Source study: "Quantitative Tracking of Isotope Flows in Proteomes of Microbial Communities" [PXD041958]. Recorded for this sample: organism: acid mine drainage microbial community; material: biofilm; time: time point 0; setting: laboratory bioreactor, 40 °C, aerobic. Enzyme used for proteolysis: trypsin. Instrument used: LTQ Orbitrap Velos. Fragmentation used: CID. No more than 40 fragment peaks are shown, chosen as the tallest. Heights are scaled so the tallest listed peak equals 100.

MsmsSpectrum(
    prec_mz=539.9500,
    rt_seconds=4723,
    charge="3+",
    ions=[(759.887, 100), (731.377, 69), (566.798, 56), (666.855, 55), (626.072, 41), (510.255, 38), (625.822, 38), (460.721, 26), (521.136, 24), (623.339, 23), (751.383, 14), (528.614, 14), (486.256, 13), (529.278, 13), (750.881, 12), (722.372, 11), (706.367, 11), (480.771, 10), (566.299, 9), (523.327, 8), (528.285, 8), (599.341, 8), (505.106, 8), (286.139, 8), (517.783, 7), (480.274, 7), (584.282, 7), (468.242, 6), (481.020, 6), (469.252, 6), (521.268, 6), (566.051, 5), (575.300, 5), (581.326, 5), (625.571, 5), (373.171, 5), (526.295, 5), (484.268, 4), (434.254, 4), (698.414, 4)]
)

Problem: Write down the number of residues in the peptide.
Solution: Residues: 14.

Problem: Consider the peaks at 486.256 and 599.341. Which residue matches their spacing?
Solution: The gap is 113.085, which matches leucine or isoleucine (L/I), residue mass 113.084.

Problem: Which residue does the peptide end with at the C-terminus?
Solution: Arginine [R].

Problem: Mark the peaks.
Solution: 759.89: y13++; 731.38: y12++; 566.80: y9++; 666.86: y11++; 510.26: y8++; 460.72: y7++; 623.34: y10++; 751.38: y13-H2O++ M+1; 486.26: b5; 750.88: y13-H2O++; 722.37: b13++; 599.34: b6; 286.14: b3; 517.78: b10++; 584.28: y4; 468.24: b5-H2O; 469.25: y3; 575.30: b11++; 581.33: b6-H2O; 373.17: b4

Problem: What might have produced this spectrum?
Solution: VGESLLVHQADFFR (99%)

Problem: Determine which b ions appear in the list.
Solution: b3, b4, b5, b6, b10, b11 and b13.

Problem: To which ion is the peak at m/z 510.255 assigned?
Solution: Ion y8++ is the peak at m/z 510.255: the last 8 residues (VHQADFFR), charge 2+.

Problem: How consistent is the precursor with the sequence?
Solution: Theoretical m/z = 539.9510, thus error = -1.8 ppm.

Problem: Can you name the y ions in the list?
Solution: y3, y4, y7, y8, y9, y10, y11, y12 and y13.